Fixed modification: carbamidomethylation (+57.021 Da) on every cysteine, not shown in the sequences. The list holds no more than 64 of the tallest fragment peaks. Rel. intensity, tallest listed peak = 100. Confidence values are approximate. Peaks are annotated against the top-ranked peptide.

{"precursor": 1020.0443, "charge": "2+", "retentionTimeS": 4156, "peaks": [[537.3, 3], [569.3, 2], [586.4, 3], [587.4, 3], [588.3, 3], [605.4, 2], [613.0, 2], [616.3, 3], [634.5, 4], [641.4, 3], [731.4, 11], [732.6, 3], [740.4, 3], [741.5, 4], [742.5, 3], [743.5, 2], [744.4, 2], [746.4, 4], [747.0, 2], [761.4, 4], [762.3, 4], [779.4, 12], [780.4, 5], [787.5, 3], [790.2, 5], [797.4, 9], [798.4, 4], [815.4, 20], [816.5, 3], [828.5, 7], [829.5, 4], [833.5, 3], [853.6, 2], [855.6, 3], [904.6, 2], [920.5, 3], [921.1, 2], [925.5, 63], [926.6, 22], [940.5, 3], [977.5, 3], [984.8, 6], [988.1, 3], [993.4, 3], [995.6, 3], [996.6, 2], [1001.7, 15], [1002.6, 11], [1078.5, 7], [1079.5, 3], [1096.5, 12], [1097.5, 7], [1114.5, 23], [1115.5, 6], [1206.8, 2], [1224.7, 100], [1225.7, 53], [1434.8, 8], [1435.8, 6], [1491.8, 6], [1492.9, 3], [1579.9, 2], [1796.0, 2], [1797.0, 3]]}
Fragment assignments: 1224.7 = y12+ | 925.5 = y9+ | 1225.7 = y12+ isotope | 1114.5 = b12+ | 926.6 = y9+ isotope | 815.4 = b9+ | 1096.5 = b12-H2O+ | 731.4 = y7+ | 797.4 = b9-H2O+ | 1434.8 = y14+ | 828.5 = y8+ | 1435.8 = y14+ isotope | 1491.8 = y15+ | 1115.5 = b12+ isotope | 746.4 = y15++ | 829.5 = y8+ isotope | 816.5 = b9+ isotope | 732.6 = y7+ isotope | 833.5 = y17++ | 537.3 = y5+ | 787.5 = a9+ | 995.6 = b11-H2O+ | 1492.9 = y15+ isotope | 920.5 = y19++ | 1797.0 = b19+ isotope | 613.0 = y12++ | 1796.0 = b19+
Sequences that fit:
  AQSSSSGPIPTTPPPPPPVPK - 99%
Modifications: none; Formula: C92H147N23O29; Monoisotopic mass: 2038.0735 Da; Measured neutral mass: 2038.074 Da; Stretches of unproven order: A1-Q2, P8-I9, P10-T12, P17-V19, P20-K21

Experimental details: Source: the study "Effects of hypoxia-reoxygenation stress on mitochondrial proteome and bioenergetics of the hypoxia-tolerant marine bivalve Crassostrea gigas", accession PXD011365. In terms of species, the sample is from Magallana gigas. The sample: material: gill mitochondria; extract: phosphoprotein-enriched mitochondrial proteins. Enzyme used for proteolysis: trypsin. Fragmentation method: CID. The fragment scans are low resolution (about ±0.5 m/z).